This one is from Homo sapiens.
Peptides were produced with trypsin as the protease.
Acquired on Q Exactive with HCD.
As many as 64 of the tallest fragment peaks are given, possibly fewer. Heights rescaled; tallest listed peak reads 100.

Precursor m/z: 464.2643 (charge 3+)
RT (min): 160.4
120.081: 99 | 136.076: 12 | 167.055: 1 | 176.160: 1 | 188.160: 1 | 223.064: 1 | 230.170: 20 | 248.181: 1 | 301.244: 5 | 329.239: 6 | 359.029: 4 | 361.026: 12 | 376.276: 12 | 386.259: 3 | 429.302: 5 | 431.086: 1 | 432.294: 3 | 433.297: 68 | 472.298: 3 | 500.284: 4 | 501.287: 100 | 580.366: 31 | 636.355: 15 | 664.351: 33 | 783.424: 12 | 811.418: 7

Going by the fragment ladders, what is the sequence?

The precursor has m/z 464.2643 and charge 3+, which gives a neutral mass of 1389.771 Da.

Stepping through the y ions from the C-terminus, beginning from water plus a proton (19.018):
y1 376.276: +357.258 = K(+229.16)
y2 433.297: +57.021 = G
y3 580.366: +147.069 = F
MH+ minus the last y ion: 810.41 = a gap that this step does not resolve

b ions read from the N-terminal end; the starting point is a proton (1.007):
b1 329.239: +328.232 = V with the terminal +229.16
b2 386.259: +57.020 = G
b3 501.287: +115.028 = D
b4 664.351: +163.064 = Y
b5 811.418: +147.067 = F
MH+ - H2O - last b ion: 561.35 = a gap that this step does not resolve

The sequence assigned to this spectrum is (+229.16)-VGDYFFGK(+229.16), and its computed mass is 1389.770 Da.

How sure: high, 99%
Peak assignments:
120.08,F immonium
136.08,Y immonium
230.17,tag ion
301.24,a1
329.24,b1
376.28,y1
386.26,b2
433.30,y2
501.29,b3
580.37,y3
636.36,a4
664.35,b4
783.42,a5
811.42,b5